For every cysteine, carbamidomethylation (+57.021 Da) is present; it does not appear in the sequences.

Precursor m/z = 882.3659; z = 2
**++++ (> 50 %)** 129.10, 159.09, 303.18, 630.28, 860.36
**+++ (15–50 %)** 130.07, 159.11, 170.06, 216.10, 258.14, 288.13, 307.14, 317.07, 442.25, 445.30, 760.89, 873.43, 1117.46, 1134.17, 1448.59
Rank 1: WETETQEGYDAFCK 90%
Matched intensity: 39%
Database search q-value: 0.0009
Matched peaks: 129.10 [y1-18], 159.09 [immonium W], 288.13 [a2], 307.14 [y2], 860.36 [y7], 1117.46 [y9], 1448.59 [y12]

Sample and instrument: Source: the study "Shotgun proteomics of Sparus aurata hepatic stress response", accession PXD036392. Sampled organism(s): Sparus aurata. Conditions of this sample: material: liver; trial: net handling; time: 45 days. Digestion was done with trypsin. The experiment used Q Exactive as its mass spectrometer.